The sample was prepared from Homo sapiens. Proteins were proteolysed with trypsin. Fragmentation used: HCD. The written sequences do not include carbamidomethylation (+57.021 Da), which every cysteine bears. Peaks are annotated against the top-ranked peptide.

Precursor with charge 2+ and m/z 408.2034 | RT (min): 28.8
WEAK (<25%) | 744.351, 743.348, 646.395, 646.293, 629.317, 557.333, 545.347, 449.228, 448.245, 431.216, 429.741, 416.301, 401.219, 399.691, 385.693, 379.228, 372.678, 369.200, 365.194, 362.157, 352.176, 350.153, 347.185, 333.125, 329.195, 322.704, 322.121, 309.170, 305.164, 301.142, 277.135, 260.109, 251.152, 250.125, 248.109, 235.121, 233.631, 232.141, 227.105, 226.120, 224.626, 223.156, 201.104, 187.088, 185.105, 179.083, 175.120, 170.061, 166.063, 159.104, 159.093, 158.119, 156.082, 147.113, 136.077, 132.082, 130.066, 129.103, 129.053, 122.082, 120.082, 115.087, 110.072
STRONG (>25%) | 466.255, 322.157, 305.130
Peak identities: y1 +R = 175.120, y2 +G = 232.141, y3 +H = 369.200, y4 +P = 466.255, y4(2+) = 233.631, y5 +Y = 629.317, b2 +WY = 350.153, y3-NH3 = 352.176, y4-H2O = 448.245, y4-NH3 = 449.228, a2 = 322.157, p-NH3(2+) = 399.691, int(PH) = 235.121, imm(H) = 110.072, imm(Y) = 136.077, imm(W) = 159.093
Top hit: WYPHGR
Estimated probability: 99%
Calculated monoisotopic mass: 814.3875 Da | Bond coverage: 5 of 5 | Protein: Large ribosomal subunit protein mL42 (MRPL42, Q9Y6G3) | Protein's organism: Homo sapiens | Stretches of unproven order: none